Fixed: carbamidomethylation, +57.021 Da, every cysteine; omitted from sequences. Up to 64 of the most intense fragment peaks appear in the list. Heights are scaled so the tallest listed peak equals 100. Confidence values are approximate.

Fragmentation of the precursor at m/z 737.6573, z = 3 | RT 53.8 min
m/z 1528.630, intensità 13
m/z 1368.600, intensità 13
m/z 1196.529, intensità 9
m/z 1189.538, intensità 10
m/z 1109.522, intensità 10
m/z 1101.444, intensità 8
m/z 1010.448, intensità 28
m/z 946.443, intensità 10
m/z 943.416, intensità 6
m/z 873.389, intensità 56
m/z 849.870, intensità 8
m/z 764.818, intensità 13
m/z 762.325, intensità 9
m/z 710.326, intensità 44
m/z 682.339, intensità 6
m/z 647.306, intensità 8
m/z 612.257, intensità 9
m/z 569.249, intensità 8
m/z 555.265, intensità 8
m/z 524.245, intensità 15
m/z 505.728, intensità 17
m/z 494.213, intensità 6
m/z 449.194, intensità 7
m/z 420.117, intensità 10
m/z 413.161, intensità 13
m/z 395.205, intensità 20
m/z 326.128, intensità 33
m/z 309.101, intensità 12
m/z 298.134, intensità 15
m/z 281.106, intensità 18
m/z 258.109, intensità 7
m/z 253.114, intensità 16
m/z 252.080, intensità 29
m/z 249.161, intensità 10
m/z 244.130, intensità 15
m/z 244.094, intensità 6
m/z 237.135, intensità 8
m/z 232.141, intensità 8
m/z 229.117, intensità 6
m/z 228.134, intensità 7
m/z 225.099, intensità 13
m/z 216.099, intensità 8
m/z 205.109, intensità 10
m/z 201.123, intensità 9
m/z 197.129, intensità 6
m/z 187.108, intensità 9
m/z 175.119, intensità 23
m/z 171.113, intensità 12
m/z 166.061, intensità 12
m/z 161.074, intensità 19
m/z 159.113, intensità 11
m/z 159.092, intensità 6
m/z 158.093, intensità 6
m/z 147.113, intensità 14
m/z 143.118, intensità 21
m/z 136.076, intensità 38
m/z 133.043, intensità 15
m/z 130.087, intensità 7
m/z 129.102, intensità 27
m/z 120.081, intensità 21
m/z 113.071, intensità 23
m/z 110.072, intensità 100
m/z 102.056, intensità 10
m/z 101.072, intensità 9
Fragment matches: y1 (175.119), y2 (232.141), y3 (395.205), y4 (524.245), y5 (710.326), y6 (873.389), y7 (1010.448), y7++ (505.728), y8 (1109.522), y8++ (555.265), y11 (1368.600), y12 (1528.630), y12++ (764.818), y14++ (849.870), y1-NH3 (158.093), b2-H2O (309.101), int GI-CO (143.118), int SV-CO (159.113), int GI (171.113), int SV (187.108), int HS (225.099), int VH (237.135), int SVG (244.130), int CGSD (420.117), immonium E (102.056), immonium H (110.072), immonium C(cam) (133.043), immonium Y (136.076), immonium W (159.092)
Candidate peptides:
* [Acetyl]-M[Oxidation]HSVGICGSDVHYWEYGR (prob. 90%)
Modifications: acetylation on the N-terminus and oxidation on M1; Chemical formula: C96H135N27O30S2; Error: +8.6 ppm; Matched intensity: 57%; From protein: Sorbitol dehydrogenase (SORD, Q00796); Location: 39-56; Measured neutral mass: 2209.950 Da; Residues the ladder does not order: M1-V4, G5-I6, G8-D10

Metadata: Species: Homo sapiens. Conditions of this sample: material: liver tissue; method: LC-MS/MS, Q Exactive HF. Cleavage enzyme: trypsin. Method used for fragmentation: HCD.